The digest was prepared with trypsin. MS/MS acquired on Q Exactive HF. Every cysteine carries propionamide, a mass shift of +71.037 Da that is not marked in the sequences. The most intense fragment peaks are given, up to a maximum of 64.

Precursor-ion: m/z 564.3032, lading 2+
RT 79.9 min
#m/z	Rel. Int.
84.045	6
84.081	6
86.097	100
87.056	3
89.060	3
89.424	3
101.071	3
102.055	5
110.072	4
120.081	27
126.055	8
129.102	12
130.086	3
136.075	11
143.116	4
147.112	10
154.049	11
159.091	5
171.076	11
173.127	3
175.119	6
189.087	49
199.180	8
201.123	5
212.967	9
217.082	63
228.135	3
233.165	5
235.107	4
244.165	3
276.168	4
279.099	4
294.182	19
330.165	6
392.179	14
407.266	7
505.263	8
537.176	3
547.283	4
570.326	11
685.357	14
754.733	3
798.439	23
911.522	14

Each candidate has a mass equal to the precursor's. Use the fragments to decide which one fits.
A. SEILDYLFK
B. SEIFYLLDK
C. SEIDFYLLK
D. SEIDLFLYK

Answer: A, SEILDYLFK.

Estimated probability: 0.99
Peaks accounted for: imm(E-H2O) 84.045 | imm(K-NH3) 84.081 | imm(L/I) 86.097 | imm(E) 102.055 | imm(F) 120.081 | y1-H2O 129.102 | y1-NH3 130.086 | imm(Y) 136.075 | y1 147.112 | a2 189.087 | b2 217.082 | int. DY 279.099 | y2 294.182 | b3 330.165 | int. LDY 392.179 | y3 407.266 | int. ILDY 505.263 | y4 570.326 | y5 685.357 | y6 798.439 | y7 911.522